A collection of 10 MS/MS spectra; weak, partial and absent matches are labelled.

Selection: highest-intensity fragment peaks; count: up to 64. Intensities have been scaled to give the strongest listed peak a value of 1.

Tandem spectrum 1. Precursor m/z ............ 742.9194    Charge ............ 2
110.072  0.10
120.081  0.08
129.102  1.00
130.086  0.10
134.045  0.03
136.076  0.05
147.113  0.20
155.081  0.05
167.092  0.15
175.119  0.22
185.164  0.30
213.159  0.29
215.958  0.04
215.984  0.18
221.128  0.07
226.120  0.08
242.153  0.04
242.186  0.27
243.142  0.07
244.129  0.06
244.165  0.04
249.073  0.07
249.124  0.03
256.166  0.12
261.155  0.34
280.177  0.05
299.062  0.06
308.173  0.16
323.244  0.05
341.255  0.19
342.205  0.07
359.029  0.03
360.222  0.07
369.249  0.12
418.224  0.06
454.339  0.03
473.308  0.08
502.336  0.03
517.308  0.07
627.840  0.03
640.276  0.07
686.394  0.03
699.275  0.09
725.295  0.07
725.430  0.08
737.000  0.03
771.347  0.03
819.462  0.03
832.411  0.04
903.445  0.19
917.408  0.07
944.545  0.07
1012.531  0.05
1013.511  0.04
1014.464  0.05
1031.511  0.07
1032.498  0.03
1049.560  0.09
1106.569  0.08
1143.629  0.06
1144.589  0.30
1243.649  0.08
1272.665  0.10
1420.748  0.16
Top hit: IKVLQAQ(deam)DDLVNK, 0.95
Elemental formula: C65H113N17O22; Backbone bonds with an ion: 9 of 12; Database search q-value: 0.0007; Protein: Vacuolar ATP synthase subunit E (LOC100841638, A0A0Q3GCU2); Taxon: Brachypodium distachyon; Stretches of unproven order: I1-K2, Q7-D9
Marked peaks:
110.072  0.10 "n/a"
120.081  0.08 "n/a"
129.102  1.00 "y1-H2O"
130.086  0.10 "y1-NH3"
134.045  0.03 "n/a"
136.076  0.05 "n/a"
147.113  0.20 "y1"
155.081  0.05 "n/a"
167.092  0.15 "n/a"
175.119  0.22 "n/a"
185.164  0.30 "n/a"
213.159  0.29 "n/a"
215.958  0.04 "n/a"
215.984  0.18 "n/a"
221.128  0.07 "n/a"
226.120  0.08 "n/a"
242.153  0.04 "n/a"
242.186  0.27 "b2"
243.142  0.07 "n/a"
244.129  0.06 "y2-NH3"
244.165  0.04 "n/a"
249.073  0.07 "n/a"
249.124  0.03 "n/a"
256.166  0.12 "n/a"
261.155  0.34 "y2"
280.177  0.05 "n/a"
299.062  0.06 "n/a"
308.173  0.16 "n/a"
323.244  0.05 "b3-H2O"
341.255  0.19 "b3"
342.205  0.07 "n/a"
359.029  0.03 "n/a"
360.222  0.07 "y3"
369.249  0.12 "n/a"
418.224  0.06 "n/a"
454.339  0.03 "b4"
473.308  0.08 "y4"
502.336  0.03 "n/a"
517.308  0.07 "n/a"
627.840  0.03 "n/a"
640.276  0.07 "n/a"
686.394  0.03 "n/a"
699.275  0.09 "n/a"
725.295  0.07 "n/a"
725.430  0.08 "n/a"
737.000  0.03 "n/a"
771.347  0.03 "n/a"
819.462  0.03 "n/a"
832.411  0.04 "y7"
903.445  0.19 "y8"
917.408  0.07 "n/a"
944.545  0.07 "n/a"
1012.531  0.05 "b9"
1013.511  0.04 "n/a"
1014.464  0.05 "y9-NH3"
1031.511  0.07 "y9"
1032.498  0.03 "n/a"
1049.560  0.09 "n/a"
1106.569  0.08 "n/a"
1143.629  0.06 "n/a"
1144.589  0.30 "y10"
1243.649  0.08 "y11"
1272.665  0.10 "n/a"
1420.748  0.16 "n/a"

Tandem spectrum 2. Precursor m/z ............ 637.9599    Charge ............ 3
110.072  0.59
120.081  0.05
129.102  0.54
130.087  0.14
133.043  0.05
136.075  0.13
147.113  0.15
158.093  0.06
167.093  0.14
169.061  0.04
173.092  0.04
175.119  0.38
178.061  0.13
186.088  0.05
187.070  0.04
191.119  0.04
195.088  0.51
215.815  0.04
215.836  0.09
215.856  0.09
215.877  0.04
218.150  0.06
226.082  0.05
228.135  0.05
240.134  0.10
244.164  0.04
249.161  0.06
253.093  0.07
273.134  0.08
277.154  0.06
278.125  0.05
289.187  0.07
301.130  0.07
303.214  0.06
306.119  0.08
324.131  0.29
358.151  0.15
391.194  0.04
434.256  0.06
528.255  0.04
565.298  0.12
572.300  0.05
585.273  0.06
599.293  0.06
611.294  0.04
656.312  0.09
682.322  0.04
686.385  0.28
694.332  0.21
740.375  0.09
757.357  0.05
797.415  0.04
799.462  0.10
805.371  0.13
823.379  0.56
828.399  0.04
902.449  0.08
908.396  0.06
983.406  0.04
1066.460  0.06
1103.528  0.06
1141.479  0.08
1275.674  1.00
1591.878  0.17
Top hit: HYLNATAGTC(cam)EEMMKR, 0.90
Elemental formula: C78H126N24O26S3; Backbone bonds with an ion: 12 of 15; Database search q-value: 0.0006; Peptide ends: one end was not made by the enzyme; Stretches of unproven order: H1-Y2, L3-N4, T6-A7
Marked peaks:
110.072  0.59 "immonium H"
120.081  0.05 "n/a"
129.102  0.54 "n/a"
130.087  0.14 "n/a"
133.043  0.05 "immonium C(cam)"
136.075  0.13 "immonium Y"
147.113  0.15 "n/a"
158.093  0.06 "y1-NH3"
167.093  0.14 "n/a"
169.061  0.04 "n/a"
173.092  0.04 "n/a"
175.119  0.38 "y1"
178.061  0.13 "n/a"
186.088  0.05 "n/a"
187.070  0.04 "n/a"
191.119  0.04 "n/a"
195.088  0.51 "n/a"
215.815  0.04 "n/a"
215.836  0.09 "n/a"
215.856  0.09 "n/a"
215.877  0.04 "n/a"
218.150  0.06 "n/a"
226.082  0.05 "n/a"
228.135  0.05 "n/a"
240.134  0.10 "n/a"
244.164  0.04 "n/a"
249.161  0.06 "n/a"
253.093  0.07 "n/a"
273.134  0.08 "a2"
277.154  0.06 "n/a"
278.125  0.05 "n/a"
289.187  0.07 "n/a"
301.130  0.07 "b2"
303.214  0.06 "y2"
306.119  0.08 "n/a"
324.131  0.29 "n/a"
358.151  0.15 "n/a"
391.194  0.04 "internal-YLN"
434.256  0.06 "y3"
528.255  0.04 "b4"
565.298  0.12 "y4"
572.300  0.05 "n/a"
585.273  0.06 "n/a"
599.293  0.06 "b5"
611.294  0.04 "n/a"
656.312  0.09 "n/a"
682.322  0.04 "n/a"
686.385  0.28 "n/a"
694.332  0.21 "y5"
740.375  0.09 "n/a"
757.357  0.05 "n/a"
797.415  0.04 "n/a"
799.462  0.10 "n/a"
805.371  0.13 "y6-H2O"
823.379  0.56 "y6"
828.399  0.04 "b8"
902.449  0.08 "n/a"
908.396  0.06 "n/a"
983.406  0.04 "y7"
1066.460  0.06 "n/a"
1103.528  0.06 "n/a"
1141.479  0.08 "y9"
1275.674  1.00 "n/a"
1591.878  0.17 "n/a"

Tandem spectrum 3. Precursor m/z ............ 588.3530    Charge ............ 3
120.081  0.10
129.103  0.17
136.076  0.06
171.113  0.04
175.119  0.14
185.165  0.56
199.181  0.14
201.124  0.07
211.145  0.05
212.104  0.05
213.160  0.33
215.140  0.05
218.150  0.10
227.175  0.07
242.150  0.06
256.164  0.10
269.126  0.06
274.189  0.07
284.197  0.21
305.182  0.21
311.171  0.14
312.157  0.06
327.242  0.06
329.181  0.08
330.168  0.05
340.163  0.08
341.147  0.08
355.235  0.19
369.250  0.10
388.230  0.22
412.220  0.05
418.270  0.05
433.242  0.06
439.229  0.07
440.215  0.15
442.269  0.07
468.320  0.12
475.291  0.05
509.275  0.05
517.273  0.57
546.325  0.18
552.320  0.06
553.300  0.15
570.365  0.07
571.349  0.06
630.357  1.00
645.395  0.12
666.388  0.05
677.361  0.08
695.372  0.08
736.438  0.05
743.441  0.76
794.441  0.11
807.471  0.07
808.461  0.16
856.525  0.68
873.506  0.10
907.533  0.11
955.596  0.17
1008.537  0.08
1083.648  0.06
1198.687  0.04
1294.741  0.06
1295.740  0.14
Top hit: LVAALPN(deam)GAVLLLENVR, 0.95
Elemental formula: C80H139N21O23; Backbone bonds with an ion: 14 of 16; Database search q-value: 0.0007; Protein: Phosphoglycerate kinase (LOC100831948, I1HI25); Taxon: Brachypodium distachyon; Stretches of unproven order: L1-V2, G8-A9
Marked peaks:
120.081  0.10 "n/a"
129.103  0.17 "n/a"
136.076  0.06 "n/a"
171.113  0.04 "internal-VA"
175.119  0.14 "y1"
185.165  0.56 "a2"
199.181  0.14 "internal-LL-CO"
201.124  0.07 "n/a"
211.145  0.05 "internal-LP"
212.104  0.05 "n/a"
213.160  0.33 "b2"
215.140  0.05 "n/a"
218.150  0.10 "n/a"
227.175  0.07 "internal-LL"
242.150  0.06 "internal-VAA"
256.164  0.10 "internal-AAL"
269.126  0.06 "n/a"
274.189  0.07 "y2"
284.197  0.21 "b3"
305.182  0.21 "n/a"
311.171  0.14 "n/a"
312.157  0.06 "n/a"
327.242  0.06 "a4"
329.181  0.08 "n/a"
330.168  0.05 "n/a"
340.163  0.08 "n/a"
341.147  0.08 "internal-PN(deam)GA"
355.235  0.19 "b4"
369.250  0.10 "n/a"
388.230  0.22 "y3"
412.220  0.05 "n/a"
418.270  0.05 "n/a"
433.242  0.06 "n/a"
439.229  0.07 "n/a"
440.215  0.15 "internal-PN(deam)GAV"
442.269  0.07 "n/a"
468.320  0.12 "b5"
475.291  0.05 "n/a"
509.275  0.05 "n/a"
517.273  0.57 "y4"
546.325  0.18 "n/a"
552.320  0.06 "n/a"
553.300  0.15 "internal-PN(deam)GAVL"
570.365  0.07 "n/a"
571.349  0.06 "n/a"
630.357  1.00 "y5"
645.395  0.12 "n/a"
666.388  0.05 "n/a"
677.361  0.08 "n/a"
695.372  0.08 "n/a"
736.438  0.05 "n/a"
743.441  0.76 "y6"
794.441  0.11 "n/a"
807.471  0.07 "n/a"
808.461  0.16 "b9"
856.525  0.68 "y7"
873.506  0.10 "n/a"
907.533  0.11 "b10"
955.596  0.17 "y8"
1008.537  0.08 "n/a"
1083.648  0.06 "y10"
1198.687  0.04 "y11"
1294.741  0.06 "n/a"
1295.740  0.14 "y12"

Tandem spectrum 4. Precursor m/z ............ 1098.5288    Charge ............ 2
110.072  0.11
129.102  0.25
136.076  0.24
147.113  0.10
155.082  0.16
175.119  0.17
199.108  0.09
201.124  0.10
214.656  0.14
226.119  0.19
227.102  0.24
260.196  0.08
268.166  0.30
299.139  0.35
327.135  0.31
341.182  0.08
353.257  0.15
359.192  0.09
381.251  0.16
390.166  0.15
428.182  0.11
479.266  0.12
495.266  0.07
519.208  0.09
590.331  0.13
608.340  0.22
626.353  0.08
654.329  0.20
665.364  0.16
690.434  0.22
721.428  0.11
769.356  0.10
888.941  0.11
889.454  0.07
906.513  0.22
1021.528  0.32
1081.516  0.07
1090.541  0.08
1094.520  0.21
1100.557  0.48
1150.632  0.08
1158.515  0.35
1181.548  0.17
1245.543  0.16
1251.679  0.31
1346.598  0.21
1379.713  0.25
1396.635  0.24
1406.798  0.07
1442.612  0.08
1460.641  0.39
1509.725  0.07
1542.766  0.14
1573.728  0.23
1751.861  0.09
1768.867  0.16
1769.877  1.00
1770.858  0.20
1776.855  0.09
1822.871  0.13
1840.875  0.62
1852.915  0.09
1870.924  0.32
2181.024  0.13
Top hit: YYTPEYETKDTDILAAFR, 0.90
Elemental formula: C101H146N22O33; Backbone bonds with an ion: 8 of 17; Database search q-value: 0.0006; Peptide ends: one end was not made by the enzyme; Stretches of unproven order: P4-E5, E7-K9, T11-D12, I13-F17
Marked peaks:
110.072  0.11 "n/a"
129.102  0.25 "n/a"
136.076  0.24 "immonium Y"
147.113  0.10 "n/a"
155.082  0.16 "n/a"
175.119  0.17 "y1"
199.108  0.09 "n/a"
201.124  0.10 "n/a"
214.656  0.14 "n/a"
226.119  0.19 "n/a"
227.102  0.24 "n/a"
260.196  0.08 "n/a"
268.166  0.30 "n/a"
299.139  0.35 "a2"
327.135  0.31 "b2"
341.182  0.08 "internal-ETK-H2O"
353.257  0.15 "n/a"
359.192  0.09 "internal-ETK"
381.251  0.16 "n/a"
390.166  0.15 "internal-PEY"
428.182  0.11 "b3"
479.266  0.12 "n/a"
495.266  0.07 "n/a"
519.208  0.09 "internal-PEYE"
590.331  0.13 "n/a"
608.340  0.22 "n/a"
626.353  0.08 "n/a"
654.329  0.20 "n/a"
665.364  0.16 "n/a"
690.434  0.22 "y6"
721.428  0.11 "n/a"
769.356  0.10 "n/a"
888.941  0.11 "n/a"
889.454  0.07 "n/a"
906.513  0.22 "y8"
1021.528  0.32 "y9"
1081.516  0.07 "n/a"
1090.541  0.08 "n/a"
1094.520  0.21 "n/a"
1100.557  0.48 "n/a"
1150.632  0.08 "n/a"
1158.515  0.35 "b9-NH3"
1181.548  0.17 "n/a"
1245.543  0.16 "n/a"
1251.679  0.31 "n/a"
1346.598  0.21 "n/a"
1379.713  0.25 "y12"
1396.635  0.24 "n/a"
1406.798  0.07 "n/a"
1442.612  0.08 "n/a"
1460.641  0.39 "n/a"
1509.725  0.07 "n/a"
1542.766  0.14 "y13"
1573.728  0.23 "n/a"
1751.861  0.09 "y15-NH3"
1768.867  0.16 "y15"
1769.877  1.00 "n/a"
1770.858  0.20 "n/a"
1776.855  0.09 "n/a"
1822.871  0.13 "n/a"
1840.875  0.62 "n/a"
1852.915  0.09 "y16-NH3"
1870.924  0.32 "n/a"
2181.024  0.13 "n/a"

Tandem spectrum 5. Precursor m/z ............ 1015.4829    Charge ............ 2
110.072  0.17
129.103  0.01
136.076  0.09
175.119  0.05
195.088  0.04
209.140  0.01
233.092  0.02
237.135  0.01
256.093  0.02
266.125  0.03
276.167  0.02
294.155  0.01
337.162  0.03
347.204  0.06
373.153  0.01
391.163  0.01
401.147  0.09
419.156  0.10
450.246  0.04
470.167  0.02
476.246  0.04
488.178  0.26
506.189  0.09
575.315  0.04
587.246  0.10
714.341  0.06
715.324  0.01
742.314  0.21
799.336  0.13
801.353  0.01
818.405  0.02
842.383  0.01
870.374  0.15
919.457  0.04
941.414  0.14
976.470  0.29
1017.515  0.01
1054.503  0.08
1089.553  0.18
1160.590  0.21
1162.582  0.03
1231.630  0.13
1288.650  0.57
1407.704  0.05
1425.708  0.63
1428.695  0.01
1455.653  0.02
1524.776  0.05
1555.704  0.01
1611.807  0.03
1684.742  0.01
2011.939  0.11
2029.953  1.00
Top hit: AN(-nh3)SYSVHGAALGTNEVEATR, 0.70 or something unlisted, 0.30
Marked peaks:
110.072  0.17 "immonium H"
129.103  0.01 "n/a"
136.076  0.09 "immonium Y"
175.119  0.05 "y1"
195.088  0.04 "internal-HG"
209.140  0.01 "internal-VH-CO"
233.092  0.02 "n/a"
237.135  0.01 "internal-VH"
256.093  0.02 "b3"
266.125  0.03 "internal-HGA"
276.167  0.02 "y2"
294.155  0.01 "internal-VHG"
337.162  0.03 "internal-HGAA"
347.204  0.06 "y3"
373.153  0.01 "n/a"
391.163  0.01 "a4"
401.147  0.09 "b4-H2O"
419.156  0.10 "b4"
450.246  0.04 "n/a"
470.167  0.02 "n/a"
476.246  0.04 "y4"
488.178  0.26 "b5-H2O"
506.189  0.09 "b5"
575.315  0.04 "y5"
587.246  0.10 "b6-H2O"
714.341  0.06 "n/a"
715.324  0.01 "n/a"
742.314  0.21 "b7"
799.336  0.13 "b8"
801.353  0.01 "n/a"
818.405  0.02 "y7"
842.383  0.01 "b17++"
870.374  0.15 "b9"
919.457  0.04 "n/a"
941.414  0.14 "b10"
976.470  0.29 "y9"
1017.515  0.01 "n/a"
1054.503  0.08 "b11"
1089.553  0.18 "y10"
1160.590  0.21 "y11"
1162.582  0.03 "n/a"
1231.630  0.13 "y12"
1288.650  0.57 "y13"
1407.704  0.05 "y14-H2O"
1425.708  0.63 "y14"
1428.695  0.01 "n/a"
1455.653  0.02 "b15"
1524.776  0.05 "y15"
1555.704  0.01 "n/a"
1611.807  0.03 "y16"
1684.742  0.01 "n/a"
2011.939  0.11 "n/a"
2029.953  1.00 "parent"

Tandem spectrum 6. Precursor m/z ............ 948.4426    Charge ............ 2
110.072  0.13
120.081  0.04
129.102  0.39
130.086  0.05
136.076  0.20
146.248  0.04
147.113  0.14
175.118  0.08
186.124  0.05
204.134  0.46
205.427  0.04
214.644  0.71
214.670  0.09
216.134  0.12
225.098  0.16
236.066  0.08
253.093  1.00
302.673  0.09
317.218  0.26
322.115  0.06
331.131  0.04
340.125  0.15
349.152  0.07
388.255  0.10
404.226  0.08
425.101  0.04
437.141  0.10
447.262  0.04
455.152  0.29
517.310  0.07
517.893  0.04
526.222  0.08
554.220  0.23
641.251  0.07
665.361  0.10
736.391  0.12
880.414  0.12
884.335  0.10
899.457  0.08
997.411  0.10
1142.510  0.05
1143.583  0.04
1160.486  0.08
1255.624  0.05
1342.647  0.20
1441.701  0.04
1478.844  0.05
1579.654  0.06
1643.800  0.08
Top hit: DHSDVSNQ(deam)LYANYAIGK, 0.55 or DHSDVSN(deam)QLYANYAIGK, 0.45
Marked peaks (first sequence):
110.072  0.13 "immonium H"
120.081  0.04 "n/a"
129.102  0.39 "y1-H2O"
130.086  0.05 "y1-NH3"
136.076  0.20 "immonium Y"
146.248  0.04 "n/a"
147.113  0.14 "y1"
175.118  0.08 "n/a"
186.124  0.05 "y2-H2O"
204.134  0.46 "y2"
205.427  0.04 "n/a"
214.644  0.71 "n/a"
214.670  0.09 "n/a"
216.134  0.12 "n/a"
225.098  0.16 "a2"
236.066  0.08 "n/a"
253.093  1.00 "b2"
302.673  0.09 "n/a"
317.218  0.26 "y3"
322.115  0.06 "b3-H2O"
331.131  0.04 "n/a"
340.125  0.15 "b3"
349.152  0.07 "internal-YAN"
388.255  0.10 "y4"
404.226  0.08 "n/a"
425.101  0.04 "n/a"
437.141  0.10 "b4-H2O"
447.262  0.04 "n/a"
455.152  0.29 "b4"
517.310  0.07 "n/a"
517.893  0.04 "n/a"
526.222  0.08 "a5"
554.220  0.23 "b5"
641.251  0.07 "b6"
665.361  0.10 "y6"
736.391  0.12 "y7"
880.414  0.12 "n/a"
884.335  0.10 "b8"
899.457  0.08 "y8"
997.411  0.10 "b9"
1142.510  0.05 "n/a"
1143.583  0.04 "n/a"
1160.486  0.08 "b10"
1255.624  0.05 "y11"
1342.647  0.20 "y12"
1441.701  0.04 "n/a"
1478.844  0.05 "n/a"
1579.654  0.06 "b14"
1643.800  0.08 "y15"

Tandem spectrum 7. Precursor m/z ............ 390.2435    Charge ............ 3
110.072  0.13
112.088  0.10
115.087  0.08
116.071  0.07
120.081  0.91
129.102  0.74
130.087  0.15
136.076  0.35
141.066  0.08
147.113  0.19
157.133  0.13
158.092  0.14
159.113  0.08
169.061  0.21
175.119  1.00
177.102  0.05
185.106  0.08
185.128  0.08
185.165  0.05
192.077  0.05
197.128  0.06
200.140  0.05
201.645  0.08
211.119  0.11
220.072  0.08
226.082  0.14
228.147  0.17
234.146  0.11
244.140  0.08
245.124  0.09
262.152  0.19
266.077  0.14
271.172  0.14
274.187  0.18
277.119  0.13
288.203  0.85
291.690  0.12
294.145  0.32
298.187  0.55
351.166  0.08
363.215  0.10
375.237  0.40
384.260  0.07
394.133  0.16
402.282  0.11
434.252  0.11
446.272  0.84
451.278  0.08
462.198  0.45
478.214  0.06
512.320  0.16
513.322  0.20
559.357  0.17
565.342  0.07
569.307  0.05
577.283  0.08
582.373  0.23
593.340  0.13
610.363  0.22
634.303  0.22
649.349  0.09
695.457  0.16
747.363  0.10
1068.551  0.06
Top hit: KRPS(fo)ILALSR, 0.70 or something unlisted, 0.30
Marked peaks:
110.072  0.13 "n/a"
112.088  0.10 "immonium R-NH3"
115.087  0.08 "n/a"
116.071  0.07 "n/a"
120.081  0.91 "n/a"
129.102  0.74 "n/a"
130.087  0.15 "n/a"
136.076  0.35 "n/a"
141.066  0.08 "n/a"
147.113  0.19 "n/a"
157.133  0.13 "n/a"
158.092  0.14 "y1-NH3"
159.113  0.08 "n/a"
169.061  0.21 "n/a"
175.119  1.00 "y1"
177.102  0.05 "n/a"
185.106  0.08 "n/a"
185.128  0.08 "n/a"
185.165  0.05 "n/a"
192.077  0.05 "n/a"
197.128  0.06 "n/a"
200.140  0.05 "n/a"
201.645  0.08 "n/a"
211.119  0.11 "n/a"
220.072  0.08 "n/a"
226.082  0.14 "n/a"
228.147  0.17 "n/a"
234.146  0.11 "n/a"
244.140  0.08 "y2-H2O"
245.124  0.09 "y2-NH3"
262.152  0.19 "y2"
266.077  0.14 "n/a"
271.172  0.14 "n/a"
274.187  0.18 "n/a"
277.119  0.13 "n/a"
288.203  0.85 "n/a"
291.690  0.12 "n/a"
294.145  0.32 "n/a"
298.187  0.55 "n/a"
351.166  0.08 "n/a"
363.215  0.10 "n/a"
375.237  0.40 "y3"
384.260  0.07 "n/a"
394.133  0.16 "n/a"
402.282  0.11 "n/a"
434.252  0.11 "y8-NH3++"
446.272  0.84 "y4"
451.278  0.08 "n/a"
462.198  0.45 "n/a"
478.214  0.06 "n/a"
512.320  0.16 "n/a"
513.322  0.20 "n/a"
559.357  0.17 "y5"
565.342  0.07 "n/a"
569.307  0.05 "n/a"
577.283  0.08 "n/a"
582.373  0.23 "a5"
593.340  0.13 "b5-NH3"
610.363  0.22 "b5"
634.303  0.22 "n/a"
649.349  0.09 "n/a"
695.457  0.16 "n/a"
747.363  0.10 "n/a"
1068.551  0.06 "n/a"

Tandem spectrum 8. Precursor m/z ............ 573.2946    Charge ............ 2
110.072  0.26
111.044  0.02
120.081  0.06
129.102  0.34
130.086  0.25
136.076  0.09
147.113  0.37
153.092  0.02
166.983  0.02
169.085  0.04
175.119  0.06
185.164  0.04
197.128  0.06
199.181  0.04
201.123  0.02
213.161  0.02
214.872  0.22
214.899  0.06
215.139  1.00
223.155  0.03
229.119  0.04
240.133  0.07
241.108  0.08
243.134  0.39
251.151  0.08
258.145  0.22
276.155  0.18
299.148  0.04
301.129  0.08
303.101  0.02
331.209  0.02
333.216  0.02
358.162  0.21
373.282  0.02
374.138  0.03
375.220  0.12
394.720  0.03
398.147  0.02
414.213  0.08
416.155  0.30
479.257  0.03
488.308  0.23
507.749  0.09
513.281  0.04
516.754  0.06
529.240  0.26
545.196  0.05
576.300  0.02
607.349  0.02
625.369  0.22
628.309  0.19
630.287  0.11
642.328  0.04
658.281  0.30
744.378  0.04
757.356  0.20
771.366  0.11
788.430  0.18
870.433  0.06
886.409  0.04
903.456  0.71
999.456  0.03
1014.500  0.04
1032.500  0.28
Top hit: LEDYHLVEK, 0.99
Elemental formula: C52H80N12O17; Backbone bonds with an ion: 8 of 8; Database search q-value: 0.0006; Protein: Catalase (LOC100826491, I1HA44); Taxon: Brachypodium distachyon; Peptide ends: one end was not made by the enzyme; Stretches of unproven order: none
Marked peaks:
110.072  0.26 "immonium H"
111.044  0.02 "n/a"
120.081  0.06 "n/a"
129.102  0.34 "y1-H2O"
130.086  0.25 "y1-NH3"
136.076  0.09 "immonium Y"
147.113  0.37 "y1"
153.092  0.02 "n/a"
166.983  0.02 "n/a"
169.085  0.04 "n/a"
175.119  0.06 "n/a"
185.164  0.04 "internal-LV-CO"
197.128  0.06 "n/a"
199.181  0.04 "n/a"
201.123  0.02 "internal-VE-CO"
213.161  0.02 "internal-LV"
214.872  0.22 "n/a"
214.899  0.06 "n/a"
215.139  1.00 "a2"
223.155  0.03 "internal-HL-CO"
229.119  0.04 "internal-VE"
240.133  0.07 "n/a"
241.108  0.08 "n/a"
243.134  0.39 "b2"
251.151  0.08 "internal-HL"
258.145  0.22 "y2-H2O"
276.155  0.18 "y2"
299.148  0.04 "n/a"
301.129  0.08 "internal-YH"
303.101  0.02 "n/a"
331.209  0.02 "n/a"
333.216  0.02 "n/a"
358.162  0.21 "b3"
373.282  0.02 "n/a"
374.138  0.03 "n/a"
375.220  0.12 "y3"
394.720  0.03 "y6++"
398.147  0.02 "n/a"
414.213  0.08 "internal-YHL"
416.155  0.30 "internal-DYH"
479.257  0.03 "n/a"
488.308  0.23 "y4"
507.749  0.09 "y8-H2O++"
513.281  0.04 "internal-YHLV"
516.754  0.06 "y8++"
529.240  0.26 "internal-DYHL"
545.196  0.05 "internal-EDYH"
576.300  0.02 "n/a"
607.349  0.02 "y5-H2O"
625.369  0.22 "y5"
628.309  0.19 "n/a"
630.287  0.11 "a5"
642.328  0.04 "n/a"
658.281  0.30 "b5"
744.378  0.04 "n/a"
757.356  0.20 "n/a"
771.366  0.11 "b6"
788.430  0.18 "y6"
870.433  0.06 "b7"
886.409  0.04 "n/a"
903.456  0.71 "y7"
999.456  0.03 "n/a"
1014.500  0.04 "y8-H2O"
1032.500  0.28 "y8"

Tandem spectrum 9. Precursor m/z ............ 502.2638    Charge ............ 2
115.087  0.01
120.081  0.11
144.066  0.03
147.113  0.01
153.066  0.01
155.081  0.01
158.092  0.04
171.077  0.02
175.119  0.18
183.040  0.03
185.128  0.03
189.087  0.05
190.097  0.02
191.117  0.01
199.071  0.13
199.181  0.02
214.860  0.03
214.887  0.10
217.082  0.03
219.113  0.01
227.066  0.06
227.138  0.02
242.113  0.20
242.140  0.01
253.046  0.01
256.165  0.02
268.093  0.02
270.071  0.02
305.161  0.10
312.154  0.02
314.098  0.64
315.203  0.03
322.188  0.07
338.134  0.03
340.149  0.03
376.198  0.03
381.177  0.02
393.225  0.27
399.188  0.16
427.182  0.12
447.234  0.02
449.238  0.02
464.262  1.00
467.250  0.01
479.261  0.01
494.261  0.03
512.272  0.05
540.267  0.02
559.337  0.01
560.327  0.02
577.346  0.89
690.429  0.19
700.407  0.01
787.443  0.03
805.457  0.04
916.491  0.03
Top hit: D(-h2o)TDILAAFR, 0.50 or DT(-h2o)DILAAFR, 0.30 or DTD(-h2o)ILAAFR, 0.10
Marked peaks (first sequence):
115.087  0.01 "n/a"
120.081  0.11 "immonium F"
144.066  0.03 "n/a"
147.113  0.01 "n/a"
153.066  0.01 "n/a"
155.081  0.01 "n/a"
158.092  0.04 "y1-NH3"
171.077  0.02 "a2"
175.119  0.18 "y1"
183.040  0.03 "n/a"
185.128  0.03 "internal-LA"
189.087  0.05 "internal-TD-CO"
190.097  0.02 "n/a"
191.117  0.01 "internal-AF-CO"
199.071  0.13 "b2"
199.181  0.02 "n/a"
214.860  0.03 "n/a"
214.887  0.10 "n/a"
217.082  0.03 "internal-TD"
219.113  0.01 "internal-AF"
227.066  0.06 "n/a"
227.138  0.02 "n/a"
242.113  0.20 "n/a"
242.140  0.01 "n/a"
253.046  0.01 "n/a"
256.165  0.02 "internal-LAA"
268.093  0.02 "n/a"
270.071  0.02 "n/a"
305.161  0.10 "y2-NH3"
312.154  0.02 "n/a"
314.098  0.64 "b3"
315.203  0.03 "n/a"
322.188  0.07 "y2"
338.134  0.03 "n/a"
340.149  0.03 "n/a"
376.198  0.03 "y3-NH3"
381.177  0.02 "n/a"
393.225  0.27 "y3"
399.188  0.16 "a4"
427.182  0.12 "b4"
447.234  0.02 "y4-NH3"
449.238  0.02 "n/a"
464.262  1.00 "y4"
467.250  0.01 "n/a"
479.261  0.01 "n/a"
494.261  0.03 "n/a"
512.272  0.05 "a5"
540.267  0.02 "b5"
559.337  0.01 "n/a"
560.327  0.02 "n/a"
577.346  0.89 "y5"
690.429  0.19 "y6"
700.407  0.01 "n/a"
787.443  0.03 "y7-H2O"
805.457  0.04 "y7"
916.491  0.03 "n/a"

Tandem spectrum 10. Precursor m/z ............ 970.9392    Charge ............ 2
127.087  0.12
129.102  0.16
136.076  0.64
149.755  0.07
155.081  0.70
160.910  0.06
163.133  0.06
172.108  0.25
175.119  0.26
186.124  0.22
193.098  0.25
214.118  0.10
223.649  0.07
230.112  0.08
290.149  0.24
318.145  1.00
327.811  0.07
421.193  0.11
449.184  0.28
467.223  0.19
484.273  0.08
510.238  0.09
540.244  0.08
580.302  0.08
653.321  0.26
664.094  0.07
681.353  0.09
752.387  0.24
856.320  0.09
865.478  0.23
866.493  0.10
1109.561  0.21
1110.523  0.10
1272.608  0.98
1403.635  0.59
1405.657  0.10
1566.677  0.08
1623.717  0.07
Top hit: GYPGYMYT(fo)DLATIYER, 0.85 or something unlisted, 0.15
Elemental formula: C89H125N19O28S; Backbone bonds with an ion: 10 of 15; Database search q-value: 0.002; Stretches of unproven order: G1-P3, G4-Y5, T8-D9, Y14-E15
Marked peaks:
127.087  0.12 "internal-PG-CO"
129.102  0.16 "n/a"
136.076  0.64 "immonium Y"
149.755  0.07 "n/a"
155.081  0.70 "internal-PG"
160.910  0.06 "n/a"
163.133  0.06 "n/a"
172.108  0.25 "n/a"
175.119  0.26 "y1"
186.124  0.22 "n/a"
193.098  0.25 "a2"
214.118  0.10 "n/a"
223.649  0.07 "n/a"
230.112  0.08 "n/a"
290.149  0.24 "a3"
318.145  1.00 "b3"
327.811  0.07 "n/a"
421.193  0.11 "n/a"
449.184  0.28 "internal-PGYM"
467.223  0.19 "y3"
484.273  0.08 "n/a"
510.238  0.09 "n/a"
540.244  0.08 "n/a"
580.302  0.08 "y4"
653.321  0.26 "n/a"
664.094  0.07 "n/a"
681.353  0.09 "y5"
752.387  0.24 "y6"
856.320  0.09 "n/a"
865.478  0.23 "y7"
866.493  0.10 "n/a"
1109.561  0.21 "y9"
1110.523  0.10 "n/a"
1272.608  0.98 "y10"
1403.635  0.59 "y11"
1405.657  0.10 "n/a"
1566.677  0.08 "n/a"
1623.717  0.07 "y13"

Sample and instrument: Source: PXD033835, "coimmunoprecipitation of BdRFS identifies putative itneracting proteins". Taxon: Brachypodium distachyon. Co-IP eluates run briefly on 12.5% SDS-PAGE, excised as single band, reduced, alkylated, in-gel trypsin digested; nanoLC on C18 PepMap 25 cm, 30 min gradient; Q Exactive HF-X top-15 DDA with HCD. Proteolytic enzyme: trypsin. Multiply charged fragments may be listed at their singly charged m/z, since the data were charge-deconvoluted.